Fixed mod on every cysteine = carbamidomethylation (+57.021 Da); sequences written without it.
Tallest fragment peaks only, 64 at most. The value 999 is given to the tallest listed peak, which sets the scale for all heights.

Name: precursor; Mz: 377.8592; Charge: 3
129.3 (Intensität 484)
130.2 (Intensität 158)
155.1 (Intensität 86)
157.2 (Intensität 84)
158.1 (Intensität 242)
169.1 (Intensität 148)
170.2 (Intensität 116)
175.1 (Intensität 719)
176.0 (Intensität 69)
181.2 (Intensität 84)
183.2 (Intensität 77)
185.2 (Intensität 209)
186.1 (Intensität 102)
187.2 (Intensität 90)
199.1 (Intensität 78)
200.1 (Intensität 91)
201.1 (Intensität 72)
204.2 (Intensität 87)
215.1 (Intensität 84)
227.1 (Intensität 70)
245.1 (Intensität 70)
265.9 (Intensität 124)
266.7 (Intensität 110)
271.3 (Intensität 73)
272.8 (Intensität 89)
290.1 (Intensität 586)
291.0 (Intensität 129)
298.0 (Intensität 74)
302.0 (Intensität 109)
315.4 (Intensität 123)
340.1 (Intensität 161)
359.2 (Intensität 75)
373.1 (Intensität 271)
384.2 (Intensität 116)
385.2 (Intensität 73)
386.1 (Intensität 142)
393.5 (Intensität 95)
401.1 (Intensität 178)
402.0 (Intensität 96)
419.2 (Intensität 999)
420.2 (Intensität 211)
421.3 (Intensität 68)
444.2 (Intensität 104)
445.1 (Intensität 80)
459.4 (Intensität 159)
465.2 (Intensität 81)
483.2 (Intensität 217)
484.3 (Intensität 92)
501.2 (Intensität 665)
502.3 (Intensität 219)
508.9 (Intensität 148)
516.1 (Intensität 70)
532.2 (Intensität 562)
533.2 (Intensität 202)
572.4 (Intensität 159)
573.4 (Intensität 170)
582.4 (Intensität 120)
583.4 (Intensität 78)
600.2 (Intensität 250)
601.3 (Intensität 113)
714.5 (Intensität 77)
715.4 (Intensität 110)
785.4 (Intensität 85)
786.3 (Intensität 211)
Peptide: KAGEDVIEDR (0.99)
Precursor mass error: -0.9 ppm
Bond coverage: 7 of 9
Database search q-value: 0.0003
Measured neutral mass: 1130.556 Da
Identified fragments: b3++ at 129.3, y1 at 175.1, b2-NH3 at 183.2, b2 at 200.1, y2 at 290.1, y3-H2O at 401.1, y3 at 419.2, y3 M+1 at 420.2, b5-H2O at 483.2, b5-H2O M+1 at 484.3, b5 at 501.2, y4 at 532.2, y4 M+1 at 533.2, b6 at 600.2, b6 M+1 at 601.3

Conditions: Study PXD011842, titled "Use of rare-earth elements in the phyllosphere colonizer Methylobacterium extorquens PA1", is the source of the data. The biological material was derived from Methylorubrum extorquens PA1. Proteolytic enzyme: trypsin. Peptides were fragmented with HCD and the spectra were recorded on Orbitrap Fusion. Fragment masses are of low resolution, good to about 0.5 m/z.